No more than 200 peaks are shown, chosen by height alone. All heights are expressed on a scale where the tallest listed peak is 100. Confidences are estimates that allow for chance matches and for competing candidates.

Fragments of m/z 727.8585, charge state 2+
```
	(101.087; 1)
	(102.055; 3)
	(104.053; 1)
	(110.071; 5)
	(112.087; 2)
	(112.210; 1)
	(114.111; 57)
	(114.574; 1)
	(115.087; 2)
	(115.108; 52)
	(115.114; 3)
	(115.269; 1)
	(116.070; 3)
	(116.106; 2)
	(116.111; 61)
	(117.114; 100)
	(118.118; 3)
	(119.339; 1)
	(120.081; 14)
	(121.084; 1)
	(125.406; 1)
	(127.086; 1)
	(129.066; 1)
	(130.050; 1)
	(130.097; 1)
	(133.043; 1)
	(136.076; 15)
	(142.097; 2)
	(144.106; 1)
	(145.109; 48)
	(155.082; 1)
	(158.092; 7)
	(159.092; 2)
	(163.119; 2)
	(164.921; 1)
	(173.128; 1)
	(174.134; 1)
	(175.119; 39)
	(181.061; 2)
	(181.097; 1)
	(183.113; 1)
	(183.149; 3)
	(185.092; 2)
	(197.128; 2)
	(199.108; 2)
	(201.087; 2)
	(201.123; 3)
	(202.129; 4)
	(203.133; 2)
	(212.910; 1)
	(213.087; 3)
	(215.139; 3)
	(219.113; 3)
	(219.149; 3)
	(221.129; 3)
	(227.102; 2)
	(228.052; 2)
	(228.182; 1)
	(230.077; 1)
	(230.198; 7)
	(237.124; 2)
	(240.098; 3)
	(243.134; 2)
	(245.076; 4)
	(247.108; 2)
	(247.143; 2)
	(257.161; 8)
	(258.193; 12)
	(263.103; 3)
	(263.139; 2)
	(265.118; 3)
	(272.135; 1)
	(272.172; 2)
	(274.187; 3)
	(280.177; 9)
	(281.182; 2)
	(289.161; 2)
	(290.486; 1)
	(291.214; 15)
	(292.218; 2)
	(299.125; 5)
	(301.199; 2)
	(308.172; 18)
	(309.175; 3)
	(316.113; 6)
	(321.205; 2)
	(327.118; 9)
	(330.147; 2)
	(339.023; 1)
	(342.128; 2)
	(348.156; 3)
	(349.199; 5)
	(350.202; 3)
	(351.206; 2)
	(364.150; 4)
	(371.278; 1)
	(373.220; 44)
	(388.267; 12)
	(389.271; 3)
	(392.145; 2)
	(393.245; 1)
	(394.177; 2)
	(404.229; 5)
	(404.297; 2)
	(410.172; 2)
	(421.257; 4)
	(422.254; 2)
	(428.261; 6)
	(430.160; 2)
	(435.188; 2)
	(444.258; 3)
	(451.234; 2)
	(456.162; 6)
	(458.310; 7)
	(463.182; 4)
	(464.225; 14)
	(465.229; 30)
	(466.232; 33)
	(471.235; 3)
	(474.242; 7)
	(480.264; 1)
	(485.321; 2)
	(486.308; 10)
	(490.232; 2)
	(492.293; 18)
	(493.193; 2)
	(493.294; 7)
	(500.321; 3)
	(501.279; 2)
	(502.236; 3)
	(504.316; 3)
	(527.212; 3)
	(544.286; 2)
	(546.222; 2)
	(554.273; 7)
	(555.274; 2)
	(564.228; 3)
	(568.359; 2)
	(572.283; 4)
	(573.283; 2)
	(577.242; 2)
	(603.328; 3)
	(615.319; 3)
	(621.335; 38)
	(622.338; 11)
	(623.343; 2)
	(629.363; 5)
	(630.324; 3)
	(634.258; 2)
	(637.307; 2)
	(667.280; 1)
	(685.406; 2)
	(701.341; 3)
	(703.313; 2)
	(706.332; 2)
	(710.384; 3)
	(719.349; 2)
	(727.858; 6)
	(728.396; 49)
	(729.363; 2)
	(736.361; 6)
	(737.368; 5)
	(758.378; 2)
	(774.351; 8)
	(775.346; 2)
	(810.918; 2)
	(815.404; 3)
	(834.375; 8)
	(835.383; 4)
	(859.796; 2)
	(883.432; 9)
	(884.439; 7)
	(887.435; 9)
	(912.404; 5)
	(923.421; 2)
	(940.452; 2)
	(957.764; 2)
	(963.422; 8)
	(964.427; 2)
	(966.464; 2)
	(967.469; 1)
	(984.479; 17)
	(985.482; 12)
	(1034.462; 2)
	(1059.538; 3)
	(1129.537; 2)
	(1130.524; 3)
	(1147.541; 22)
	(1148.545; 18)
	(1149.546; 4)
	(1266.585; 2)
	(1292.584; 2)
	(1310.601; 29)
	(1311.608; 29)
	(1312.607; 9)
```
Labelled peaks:
175.119 → y1
274.187 → y2
421.257 → y3
492.293 → y4
621.335 → y5
736.361 → y6
883.432 → y7
984.479 → y8
1147.541 → y9
308.172 → b1
471.235 → b2
572.283 → b3
719.349 → b4
834.375 → b5
963.422 → b6
1034.462 → b7
158.092 → y1-NH3
257.161 → y2-NH3
404.229 → y3-NH3
603.328 → y5-H2O
966.464 → y8-H2O
1129.537 → y9-H2O
1130.524 → y9-NH3
554.273 → b3-H2O
701.341 → b4-H2O
280.177 → a1
544.286 → a3
727.858 → parent 2+
316.113 → internal-DEA
330.147 → internal-EAF-H2O
348.156 → internal-EAF
364.150 → internal-TFD
392.145 → internal-FDE
463.182 → internal-FDEA
493.193 → internal-TFDE
527.212 → internal-YTFD
102.055 → imm E
112.087 → imm R-NH3
120.081 → imm F
136.076 → imm Y
145.109 → cleaved tag
114.111 → reporter ion
115.108 → reporter ion
115.114 → reporter ion
116.106 → reporter ion
116.111 → reporter ion
117.114 → reporter ion
118.118 → reporter ion isotope
121.084 → imm F isotope
281.182 → a1 isotope
309.175 → b1 isotope
493.294 → y4 isotope
555.274 → b3-H2O isotope
573.283 → b3 isotope
622.338 → y5 isotope
623.343 → y5 2nd isotope
737.368 → y6 isotope
835.383 → b5 isotope
884.439 → y7 isotope
964.427 → b6 isotope
967.469 → y8-H2O isotope
985.482 → y8 isotope
1148.545 → y9 isotope
1149.546 → y9 2nd isotope
Proposed sequence: (itraq4)-YYTFDEAFVR (very high, 99%)
PTMs: an iTRAQ 4-plex tag on the N-terminus | Theoretical neutral mass: 1453.7000 Da | Error: +1.7 ppm | Bonds covered: 9 of 9 | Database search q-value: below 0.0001 | Neutral mass: 1453.702 Da | Residues the ladder does not order: none

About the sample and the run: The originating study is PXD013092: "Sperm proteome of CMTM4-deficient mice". Biological source: Mus musculus. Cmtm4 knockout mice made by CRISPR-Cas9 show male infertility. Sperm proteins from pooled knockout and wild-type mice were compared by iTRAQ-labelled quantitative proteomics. Sample details: material: sperm; itraq mix: Cmtm4 knockout and wild type. The proteins underwent trypsin digestion. Tandem mass spectra were obtained on Q Exactive.